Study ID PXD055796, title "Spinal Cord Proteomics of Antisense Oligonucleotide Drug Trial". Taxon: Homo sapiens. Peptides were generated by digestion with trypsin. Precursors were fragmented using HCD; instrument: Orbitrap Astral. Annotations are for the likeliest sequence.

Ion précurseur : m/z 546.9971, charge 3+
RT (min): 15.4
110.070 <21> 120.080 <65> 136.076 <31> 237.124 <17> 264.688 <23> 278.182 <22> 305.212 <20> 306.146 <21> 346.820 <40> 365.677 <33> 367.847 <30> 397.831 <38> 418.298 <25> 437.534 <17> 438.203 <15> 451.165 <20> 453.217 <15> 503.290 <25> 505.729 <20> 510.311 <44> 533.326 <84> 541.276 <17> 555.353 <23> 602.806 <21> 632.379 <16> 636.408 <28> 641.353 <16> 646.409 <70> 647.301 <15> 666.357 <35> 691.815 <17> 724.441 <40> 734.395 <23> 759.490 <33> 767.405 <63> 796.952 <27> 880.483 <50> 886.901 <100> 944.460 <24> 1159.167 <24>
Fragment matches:
503.290	y4
666.357	y5
767.405	y6
880.483	y7
418.298	b1
533.326	b2
646.409	b3
759.490	b4
136.076	imm Y
305.212	intact tag
Rank 1: (tmtpro)-LDLLITYLNTR
Conf.: near certain, 99%
Elemental formula: C69[13C]7H128N16[15N]2O21